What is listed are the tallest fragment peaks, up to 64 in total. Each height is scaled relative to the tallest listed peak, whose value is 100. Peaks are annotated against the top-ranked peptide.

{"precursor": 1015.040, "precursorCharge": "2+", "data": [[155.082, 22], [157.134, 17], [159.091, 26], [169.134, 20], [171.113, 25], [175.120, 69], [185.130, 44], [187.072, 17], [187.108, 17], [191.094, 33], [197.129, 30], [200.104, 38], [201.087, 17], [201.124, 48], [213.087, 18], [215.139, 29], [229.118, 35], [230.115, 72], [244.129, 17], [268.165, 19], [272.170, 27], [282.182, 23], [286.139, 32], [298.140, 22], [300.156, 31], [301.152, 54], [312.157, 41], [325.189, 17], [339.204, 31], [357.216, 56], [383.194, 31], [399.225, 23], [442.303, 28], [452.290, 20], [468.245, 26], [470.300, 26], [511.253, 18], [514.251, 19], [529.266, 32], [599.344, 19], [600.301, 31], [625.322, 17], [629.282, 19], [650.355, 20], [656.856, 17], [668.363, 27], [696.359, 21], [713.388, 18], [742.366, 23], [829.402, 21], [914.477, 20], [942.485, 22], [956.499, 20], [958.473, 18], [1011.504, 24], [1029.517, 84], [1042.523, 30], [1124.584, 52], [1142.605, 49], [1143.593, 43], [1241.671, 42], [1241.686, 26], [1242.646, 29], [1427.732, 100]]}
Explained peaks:
| m/z | ion |
|---|---|
| 201.124 | b2 +LS |
| 357.216 | b4 +VG |
| 470.300 | b5 +I |
| 599.344 | b6 +E |
| 1029.517 | b10 |
| 1142.605 | b11 +L |
| 1241.671 | b12 +V |
| 1427.732 | b14 +AD |
| 171.113 | y2-H2O |
| 282.182 | b3-H2O |
| 339.204 | b4-H2O |
| 452.290 | b5-H2O |
| 668.363 | b7-H2O |
| 1011.504 | b10-H2O |
| 1124.584 | b11-H2O |
| 442.303 | a5 |
| 244.129 | int(SVG) |
| 286.139 | int(VAD) |
| 300.156 | int(GIE) |
| 301.152 | int(TQA) |
| 399.225 | int(VGIE) |
Plausible peptides:
#1 LSVGIESIDDLVADLTQALG - 0.90
PTMs: none
Chemical formula: C88H149N21O33
Monoisotopic mass: 2028.0627 Da
Cleavages seen: 8 of 19
Taxon: Streptomyces rimosus
Order taken from the database: L1-S2, V3-G4, S7-D10, A13-D14, L15-G20

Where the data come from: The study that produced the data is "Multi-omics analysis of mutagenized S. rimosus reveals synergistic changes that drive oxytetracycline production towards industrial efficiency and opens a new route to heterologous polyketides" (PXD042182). Sample origin: Streptomyces rimosus subsp. rimosus. The sample: material: cells. Proteolysis: trypsin. What were the spectra measured on? Q Exactive HF. The peak lists were processed by MaxQuant, which moves fragments of known charge to their 1+ m/z.